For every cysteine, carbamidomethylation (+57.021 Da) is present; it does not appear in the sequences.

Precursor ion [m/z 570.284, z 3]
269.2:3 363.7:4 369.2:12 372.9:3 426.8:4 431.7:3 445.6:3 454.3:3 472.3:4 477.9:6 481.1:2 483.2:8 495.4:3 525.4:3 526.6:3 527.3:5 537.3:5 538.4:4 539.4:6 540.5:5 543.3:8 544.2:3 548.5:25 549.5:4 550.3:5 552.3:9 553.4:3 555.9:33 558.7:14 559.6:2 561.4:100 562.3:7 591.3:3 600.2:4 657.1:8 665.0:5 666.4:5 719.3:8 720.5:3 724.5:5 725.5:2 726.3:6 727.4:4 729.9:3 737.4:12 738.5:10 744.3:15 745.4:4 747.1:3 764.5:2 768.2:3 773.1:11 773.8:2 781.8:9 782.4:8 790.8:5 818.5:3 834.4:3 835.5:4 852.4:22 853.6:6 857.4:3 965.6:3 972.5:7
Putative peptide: [Carbamyl]-RNASAGGSLDAERFSK 0.80
Ion assignments: 537.3 = y_4+; 666.4 = y_5+ +E; 737.4 = y_6+ +A; 369.2 = y_6++; 852.4 = y_7+ +D; 965.6 = y_8+ +L; 483.2 = y_8++; 472.3 = b_4+; 543.3 = b_5+ +A; 744.3 = b_8+ +GGS; 857.4 = b_9+ +L; 972.5 = b_10+ +D; 781.8 = b_15++; 719.3 = y_6-H2O+; 834.4 = y_7-H2O+; 726.3 = b_8-H2O+; 773.1 = b_15-H2O++; 544.2 = b_5+ isotope; 720.5 = y_6-H2O+ isotope; 745.4 = b_8+ isotope; 853.6 = y_7+ isotope

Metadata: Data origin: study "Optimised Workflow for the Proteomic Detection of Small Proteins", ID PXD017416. Source species: Bacillus subtilis subsp. subtilis str. 168. Recorded for this sample: strain: 168 trp+; material: cells; extract: Lys-C digest; method: LTQ Orbitrap Elite, CID. Fragmentation was carried out by CID. Expect fragment mass errors of up to 0.5 m/z.